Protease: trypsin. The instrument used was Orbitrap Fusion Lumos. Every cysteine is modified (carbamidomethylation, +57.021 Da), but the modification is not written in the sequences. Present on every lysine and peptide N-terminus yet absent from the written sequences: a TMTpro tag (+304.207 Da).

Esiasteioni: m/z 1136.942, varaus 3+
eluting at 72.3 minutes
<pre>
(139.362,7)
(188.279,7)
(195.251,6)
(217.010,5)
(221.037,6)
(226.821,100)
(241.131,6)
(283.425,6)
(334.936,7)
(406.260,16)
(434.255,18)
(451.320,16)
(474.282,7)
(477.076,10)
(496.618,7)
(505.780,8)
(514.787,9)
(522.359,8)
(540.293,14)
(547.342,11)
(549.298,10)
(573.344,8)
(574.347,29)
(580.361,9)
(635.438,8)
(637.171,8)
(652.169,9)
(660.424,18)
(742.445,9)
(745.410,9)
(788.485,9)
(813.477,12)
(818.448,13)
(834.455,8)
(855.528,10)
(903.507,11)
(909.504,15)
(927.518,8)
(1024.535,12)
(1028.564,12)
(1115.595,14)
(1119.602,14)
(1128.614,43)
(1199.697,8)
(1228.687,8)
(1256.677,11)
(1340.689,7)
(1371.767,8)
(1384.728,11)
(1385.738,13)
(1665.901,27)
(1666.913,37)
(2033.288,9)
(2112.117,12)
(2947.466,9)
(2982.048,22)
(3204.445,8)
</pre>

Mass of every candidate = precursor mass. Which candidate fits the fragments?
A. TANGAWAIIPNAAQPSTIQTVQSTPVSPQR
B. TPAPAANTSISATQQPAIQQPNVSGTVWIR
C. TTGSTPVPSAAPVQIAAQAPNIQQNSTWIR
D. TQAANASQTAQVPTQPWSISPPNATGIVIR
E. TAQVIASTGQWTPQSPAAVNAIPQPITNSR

Answer: B (TPAPAANTSISATQQPAIQQPNVSGTVWIR). How many b and y ions does each candidate match? 1 for A, 15 for B, 3 for C, 1 for D and 2 for E.

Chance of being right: 99%
Fragment assignments: 1128.614 is y_10, 1666.913 is y_15 iso1, 574.347 is b_3, 1665.901 is y_15, 406.260 is b_1, 909.504 is b_7-H2O, 1115.595 is b_9, 818.448 is y_7, 1385.738 is y_12 iso1, 1028.564 is b_8, 813.477 is b_6, 1256.677 is y_11, 1384.728 is y_12, 742.445 is b_5, 927.518 is b_7, 573.344 is y_4, 1228.687 is b_10, 474.282 is y_3